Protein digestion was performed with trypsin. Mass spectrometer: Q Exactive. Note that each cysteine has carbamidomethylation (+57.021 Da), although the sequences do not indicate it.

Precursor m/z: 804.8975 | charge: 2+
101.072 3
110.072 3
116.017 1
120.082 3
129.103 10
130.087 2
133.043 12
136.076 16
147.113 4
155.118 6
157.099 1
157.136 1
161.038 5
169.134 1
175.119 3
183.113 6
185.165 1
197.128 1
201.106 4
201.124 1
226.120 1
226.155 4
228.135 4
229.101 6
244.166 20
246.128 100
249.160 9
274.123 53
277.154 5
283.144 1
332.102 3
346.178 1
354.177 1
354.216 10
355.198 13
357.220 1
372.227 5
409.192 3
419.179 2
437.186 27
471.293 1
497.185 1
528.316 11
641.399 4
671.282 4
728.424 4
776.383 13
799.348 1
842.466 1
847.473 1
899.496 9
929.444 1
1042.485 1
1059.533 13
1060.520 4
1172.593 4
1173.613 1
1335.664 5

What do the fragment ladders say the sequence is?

The precursor ion at m/z 804.8975 carries charge 2+, so its neutral mass is 1607.780 Da.

From a start of water plus a proton (19.018), the y ions read from the C-terminal end:
y1 147.113: +128.095 = K
y2 244.166: +97.053 = P
y3 372.227: +128.061 = Q
y4 471.293: +99.066 = V
y5 528.316: +57.023 = G
y6 641.399: +113.083 = L/I
y7 728.424: +87.025 = S
y8 842.466: +114.042 = N
y9 899.496: +57.030 = G
y10 1059.533: +160.037 = C(+57.02)
y12 1335.664: +276.131 = perhaps E + F, or L/I + Y (order unknown)
From the final y ion to the whole peptide (MH+): 273.12 = perhaps C(+57.02) + L/I, or S + W (order unknown)

b ions, from the N-terminus, starting at a proton (1.007):
b2 274.123: +273.116 = perhaps C(+57.02) + L/I, or S + W (order unknown)
b3 437.186: +163.063 = Y

Joining the ladders at b 437.186 and y 1059.533: 113.08 = L/I

Together the steps give <gap 273.116>YLCGNSLGVQPK, with each open stretch written as its mass. Mass does not tell L from I, so L stands for either.

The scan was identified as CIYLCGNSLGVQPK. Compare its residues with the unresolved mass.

- C(+57.02)I: calculated 273.115, observed 273.116
Its calculated mass is 1607.780 Da, and the precursor gives 1607.780.

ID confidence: very strong, 99%
Fragment assignments: 147.113 y1 | 244.166 y2 | 372.227 y3 | 471.293 y4 | 528.316 y5 | 641.399 y6 | 728.424 y7 | 842.466 y8 | 899.496 y9 | 1059.533 y10 | 1335.664 y12 | 274.123 b2 | 437.186 b3 | 129.103 y1-18 | 130.087 y1-17 | 226.155 y2-18 | 354.216 y3-18 | 355.198 y3-17 | 419.179 b3-18 | 133.043 a1 | 246.128 a2 | 409.192 a3 | 157.099 internal GV | 183.113 internal SL-18 | 201.124 internal SL | 226.120 internal QP | 228.135 internal VQ | 249.160 internal IY-28 | 277.154 internal IY | 332.102 internal CGN | 101.072 Imm-Q | 136.076 Imm-Y